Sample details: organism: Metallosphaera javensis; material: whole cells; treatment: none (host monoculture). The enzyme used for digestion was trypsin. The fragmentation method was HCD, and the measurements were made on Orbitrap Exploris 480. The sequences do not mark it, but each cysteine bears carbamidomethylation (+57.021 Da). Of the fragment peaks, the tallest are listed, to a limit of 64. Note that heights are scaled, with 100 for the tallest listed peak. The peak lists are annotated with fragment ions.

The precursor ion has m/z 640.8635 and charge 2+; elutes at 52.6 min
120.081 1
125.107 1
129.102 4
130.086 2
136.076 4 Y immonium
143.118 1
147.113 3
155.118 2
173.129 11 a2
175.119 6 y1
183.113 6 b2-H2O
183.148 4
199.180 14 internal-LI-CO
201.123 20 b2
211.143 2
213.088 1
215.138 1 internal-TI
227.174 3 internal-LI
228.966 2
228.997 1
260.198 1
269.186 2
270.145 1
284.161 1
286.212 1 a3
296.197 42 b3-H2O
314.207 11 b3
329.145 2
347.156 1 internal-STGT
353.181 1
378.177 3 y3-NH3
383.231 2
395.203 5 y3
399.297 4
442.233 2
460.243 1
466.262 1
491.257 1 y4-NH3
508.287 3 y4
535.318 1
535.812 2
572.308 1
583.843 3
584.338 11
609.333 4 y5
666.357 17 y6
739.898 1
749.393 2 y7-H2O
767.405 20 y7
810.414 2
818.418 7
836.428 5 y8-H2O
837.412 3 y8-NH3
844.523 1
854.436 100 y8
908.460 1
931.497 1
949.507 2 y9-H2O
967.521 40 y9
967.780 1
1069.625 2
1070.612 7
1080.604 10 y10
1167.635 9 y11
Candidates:
1. LSLISTGTIGYR, 99%
Monoisotopic mass: 1279.7136 Da | Bonds covered: 10 of 11 | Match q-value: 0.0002 | Precursor neutral mass: 1279.712 Da | Stretches of unproven order: G10-Y11